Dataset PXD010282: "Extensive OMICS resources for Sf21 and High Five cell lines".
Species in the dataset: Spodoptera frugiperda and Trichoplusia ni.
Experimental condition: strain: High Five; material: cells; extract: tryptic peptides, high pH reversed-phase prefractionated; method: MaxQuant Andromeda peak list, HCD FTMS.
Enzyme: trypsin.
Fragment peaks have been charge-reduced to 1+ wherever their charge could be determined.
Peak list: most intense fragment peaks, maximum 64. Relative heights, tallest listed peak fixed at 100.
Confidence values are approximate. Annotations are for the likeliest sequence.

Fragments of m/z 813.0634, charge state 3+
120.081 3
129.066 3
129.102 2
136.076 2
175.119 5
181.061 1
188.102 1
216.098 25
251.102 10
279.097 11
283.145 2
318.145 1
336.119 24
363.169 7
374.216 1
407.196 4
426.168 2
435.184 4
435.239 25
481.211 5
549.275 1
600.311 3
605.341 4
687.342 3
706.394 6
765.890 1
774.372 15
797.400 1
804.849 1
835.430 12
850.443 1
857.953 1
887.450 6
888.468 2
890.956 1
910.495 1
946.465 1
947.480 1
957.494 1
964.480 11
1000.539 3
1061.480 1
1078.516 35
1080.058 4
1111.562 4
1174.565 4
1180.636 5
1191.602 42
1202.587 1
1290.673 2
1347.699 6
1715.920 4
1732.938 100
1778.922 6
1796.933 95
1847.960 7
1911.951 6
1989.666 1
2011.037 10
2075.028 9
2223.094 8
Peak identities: 120.081 immonium F | 136.076 immonium Y | 175.119 y1 | 188.102 a2 | 216.098 b2 | 363.169 b3 | 374.216 y4 | 426.168 int FYD | 600.311 y6 | 687.342 y7 | 774.372 y8 | 850.443 y16(2+) | 887.450 y9 | 947.480 y18-H2O(2+) | 1000.539 y10 | 1111.562 y20(2+) | 1180.636 y12-CH4SO | 1732.938 y17-CH4SO | 1778.922 y17-H2O | 1796.933 y17 | 1847.960 y18-CH4SO | 1911.951 y18 | 2011.037 y19-CH4SO | 2075.028 y19
Best candidate: TNFYDPGLREPM(ox)IISSPEAGAR
P(correct): 0.99
Next best: none found
Modified residues: oxidation on M12
Formula: C106H165N29O35S
Precursor mass error: -2.5 ppm
Intensity explained: 56%
Bond coverage: 12 of 21
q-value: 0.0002
Taxon: Trichoplusia ni
Observed mass: 2436.168 Da
Residues whose order the peaks leave open: T1-N2, G7-M12, P17-E18, A19-A21